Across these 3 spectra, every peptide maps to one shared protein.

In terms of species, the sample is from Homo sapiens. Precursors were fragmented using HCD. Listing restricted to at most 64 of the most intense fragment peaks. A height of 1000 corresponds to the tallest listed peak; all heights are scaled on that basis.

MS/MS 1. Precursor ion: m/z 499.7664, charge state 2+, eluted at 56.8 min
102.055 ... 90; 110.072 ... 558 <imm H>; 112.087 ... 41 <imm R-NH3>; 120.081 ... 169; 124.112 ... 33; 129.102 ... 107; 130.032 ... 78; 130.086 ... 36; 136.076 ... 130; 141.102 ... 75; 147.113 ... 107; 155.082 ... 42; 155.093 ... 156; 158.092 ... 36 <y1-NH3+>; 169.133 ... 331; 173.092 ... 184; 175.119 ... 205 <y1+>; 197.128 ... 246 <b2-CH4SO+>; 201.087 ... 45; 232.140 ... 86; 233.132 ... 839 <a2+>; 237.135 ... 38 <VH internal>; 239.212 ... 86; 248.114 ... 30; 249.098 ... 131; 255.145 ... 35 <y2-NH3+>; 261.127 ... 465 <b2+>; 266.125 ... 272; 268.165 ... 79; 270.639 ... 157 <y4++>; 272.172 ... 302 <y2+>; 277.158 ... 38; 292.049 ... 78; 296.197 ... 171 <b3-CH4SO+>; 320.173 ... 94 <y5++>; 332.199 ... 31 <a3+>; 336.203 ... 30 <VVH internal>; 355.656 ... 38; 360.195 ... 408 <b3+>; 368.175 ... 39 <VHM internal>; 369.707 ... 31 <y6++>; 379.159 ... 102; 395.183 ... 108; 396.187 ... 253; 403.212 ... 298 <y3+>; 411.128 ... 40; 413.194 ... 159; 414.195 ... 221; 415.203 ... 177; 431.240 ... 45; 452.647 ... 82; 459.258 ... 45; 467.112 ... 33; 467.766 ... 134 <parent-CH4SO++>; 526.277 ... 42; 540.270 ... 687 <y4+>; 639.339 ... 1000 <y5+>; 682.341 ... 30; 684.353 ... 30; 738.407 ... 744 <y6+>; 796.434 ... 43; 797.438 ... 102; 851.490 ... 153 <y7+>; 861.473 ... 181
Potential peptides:
  M(ox)LVVHMPR (very strong, 99%)

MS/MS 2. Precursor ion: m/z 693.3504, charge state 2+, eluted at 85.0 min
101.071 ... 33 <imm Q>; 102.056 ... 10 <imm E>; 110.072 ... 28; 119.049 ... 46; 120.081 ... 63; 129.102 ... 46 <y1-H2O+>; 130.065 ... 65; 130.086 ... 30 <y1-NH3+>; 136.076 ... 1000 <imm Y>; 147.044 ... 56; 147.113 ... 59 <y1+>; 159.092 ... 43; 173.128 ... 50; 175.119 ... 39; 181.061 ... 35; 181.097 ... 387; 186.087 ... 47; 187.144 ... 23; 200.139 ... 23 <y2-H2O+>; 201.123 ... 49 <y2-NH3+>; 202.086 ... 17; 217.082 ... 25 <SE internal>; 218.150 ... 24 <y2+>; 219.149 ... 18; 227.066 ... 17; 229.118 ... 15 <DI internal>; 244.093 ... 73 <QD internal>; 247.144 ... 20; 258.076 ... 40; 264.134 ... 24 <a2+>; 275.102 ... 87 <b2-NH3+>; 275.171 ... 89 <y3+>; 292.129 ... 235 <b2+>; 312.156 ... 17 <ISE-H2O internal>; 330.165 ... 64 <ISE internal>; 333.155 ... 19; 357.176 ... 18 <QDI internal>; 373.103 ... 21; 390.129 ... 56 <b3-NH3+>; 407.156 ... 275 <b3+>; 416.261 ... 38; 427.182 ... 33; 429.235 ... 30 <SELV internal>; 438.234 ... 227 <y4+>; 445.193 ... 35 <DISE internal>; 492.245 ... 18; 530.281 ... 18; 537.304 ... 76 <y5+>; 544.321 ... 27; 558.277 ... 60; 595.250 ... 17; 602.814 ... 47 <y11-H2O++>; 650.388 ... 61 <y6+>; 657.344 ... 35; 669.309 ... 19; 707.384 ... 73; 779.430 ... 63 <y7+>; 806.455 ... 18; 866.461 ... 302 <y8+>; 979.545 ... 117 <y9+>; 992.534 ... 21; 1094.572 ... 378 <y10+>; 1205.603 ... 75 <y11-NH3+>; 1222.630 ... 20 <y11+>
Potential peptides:
  YQDISELVYGAK (very strong, 99%)

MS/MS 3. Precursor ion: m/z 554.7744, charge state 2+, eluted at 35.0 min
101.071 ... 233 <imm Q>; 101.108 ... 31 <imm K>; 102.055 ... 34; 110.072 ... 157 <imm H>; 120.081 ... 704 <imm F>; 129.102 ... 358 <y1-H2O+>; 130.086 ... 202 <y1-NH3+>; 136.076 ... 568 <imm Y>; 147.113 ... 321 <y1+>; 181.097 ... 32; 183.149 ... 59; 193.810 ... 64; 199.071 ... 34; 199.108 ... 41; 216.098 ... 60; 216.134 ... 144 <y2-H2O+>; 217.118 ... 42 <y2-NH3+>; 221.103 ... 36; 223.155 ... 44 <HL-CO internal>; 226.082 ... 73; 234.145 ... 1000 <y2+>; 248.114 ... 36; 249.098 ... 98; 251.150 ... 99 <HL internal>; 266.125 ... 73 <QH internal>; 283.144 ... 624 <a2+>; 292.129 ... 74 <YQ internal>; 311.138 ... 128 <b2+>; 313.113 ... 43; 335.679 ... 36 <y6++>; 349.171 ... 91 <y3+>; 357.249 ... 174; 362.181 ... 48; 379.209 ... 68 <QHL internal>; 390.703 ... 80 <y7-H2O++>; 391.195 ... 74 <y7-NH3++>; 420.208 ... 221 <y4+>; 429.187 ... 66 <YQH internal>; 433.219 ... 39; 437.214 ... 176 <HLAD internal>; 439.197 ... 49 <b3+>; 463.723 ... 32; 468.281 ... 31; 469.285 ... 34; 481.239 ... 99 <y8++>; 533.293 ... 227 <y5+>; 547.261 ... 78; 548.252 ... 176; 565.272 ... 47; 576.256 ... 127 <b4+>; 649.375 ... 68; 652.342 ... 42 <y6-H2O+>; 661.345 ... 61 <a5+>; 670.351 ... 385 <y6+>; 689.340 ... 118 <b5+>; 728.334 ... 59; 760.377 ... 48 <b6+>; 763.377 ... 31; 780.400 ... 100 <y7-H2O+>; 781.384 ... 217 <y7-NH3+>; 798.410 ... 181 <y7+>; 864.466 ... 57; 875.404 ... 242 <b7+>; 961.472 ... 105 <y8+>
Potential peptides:
  FYQHLADSK (very strong, 99%)

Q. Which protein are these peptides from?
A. Antithrombin-III (SERPINC1, P01008).

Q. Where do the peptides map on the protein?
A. FYQHLADSK (94-102), YQDISELVYGAK (190-201), MLVVHMPR (347-354).

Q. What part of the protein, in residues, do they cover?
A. 29 of 464 residues covered (6%).